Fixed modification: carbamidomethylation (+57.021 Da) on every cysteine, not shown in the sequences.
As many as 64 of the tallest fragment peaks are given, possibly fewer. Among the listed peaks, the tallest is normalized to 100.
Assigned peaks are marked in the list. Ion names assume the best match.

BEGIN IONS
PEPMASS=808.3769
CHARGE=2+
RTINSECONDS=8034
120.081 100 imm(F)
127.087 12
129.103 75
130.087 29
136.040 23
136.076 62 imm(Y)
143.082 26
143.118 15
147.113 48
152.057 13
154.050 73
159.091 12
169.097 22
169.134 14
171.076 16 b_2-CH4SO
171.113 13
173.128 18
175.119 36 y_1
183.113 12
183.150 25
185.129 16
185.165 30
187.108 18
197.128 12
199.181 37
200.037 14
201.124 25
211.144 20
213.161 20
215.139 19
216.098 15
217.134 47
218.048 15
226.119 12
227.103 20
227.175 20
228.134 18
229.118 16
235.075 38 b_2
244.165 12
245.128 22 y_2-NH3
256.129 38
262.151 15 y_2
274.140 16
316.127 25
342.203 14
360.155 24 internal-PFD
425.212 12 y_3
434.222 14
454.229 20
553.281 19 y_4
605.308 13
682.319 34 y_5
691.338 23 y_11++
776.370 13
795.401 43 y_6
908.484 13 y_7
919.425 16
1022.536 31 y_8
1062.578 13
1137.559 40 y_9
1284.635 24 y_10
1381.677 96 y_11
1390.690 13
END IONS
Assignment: SM[Oxidation]PFDNLLEQYSR
Chance of being right: 0.99
Competing matches: none found
Chemical formula: C70H106N18O24S | Calculated monoisotopic mass: 1614.7348 Da | Backbone bonds with an ion: 11 of 12 | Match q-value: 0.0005 | Source protein: Methylmalonic aciduria type A homolog, mitochondrial (mmaa-1, Q22111) | Location: 41-53 | Taxon: Caenorhabditis elegans | Observed mass: 1614.739 Da

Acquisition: Species in the dataset: Caenorhabditis elegans and Homo sapiens. Proteins were proteolysed with trypsin. The instrument was Q Exactive HF, and the fragmentation method was HCD.